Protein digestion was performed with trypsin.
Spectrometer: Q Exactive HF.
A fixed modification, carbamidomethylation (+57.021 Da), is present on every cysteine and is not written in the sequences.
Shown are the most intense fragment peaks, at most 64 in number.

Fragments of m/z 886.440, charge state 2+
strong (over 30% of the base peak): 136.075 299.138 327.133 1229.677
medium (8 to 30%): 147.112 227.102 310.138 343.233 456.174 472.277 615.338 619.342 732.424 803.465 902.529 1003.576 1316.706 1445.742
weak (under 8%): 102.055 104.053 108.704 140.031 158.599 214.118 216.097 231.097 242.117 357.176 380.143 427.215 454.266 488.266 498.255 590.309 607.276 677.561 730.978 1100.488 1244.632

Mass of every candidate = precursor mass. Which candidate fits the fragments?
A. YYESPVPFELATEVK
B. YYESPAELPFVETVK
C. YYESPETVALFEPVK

YYESPETVALFEPVK, labeled C.

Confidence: 99%
What each peak is: 299.138 is a2+; 136.075 is immonium Y; 1229.677 is y11+; 327.133 is b2+; 1316.706 is y12+; 343.233 is y3+; 803.465 is y7+; 1445.742 is y13+; 456.174 is b3+; 619.342 is y5+; 1003.576 is y9+; 227.102 is internal PE; 902.529 is y8+; 732.424 is y6+; 147.112 is y1+; 615.338 is y11++; 472.277 is y4+; 380.143 is internal YES; 454.266 is y4-H2O+; 231.097 is internal ET; 498.255 is internal PETVA; 427.215 is internal PETV; 102.055 is immonium E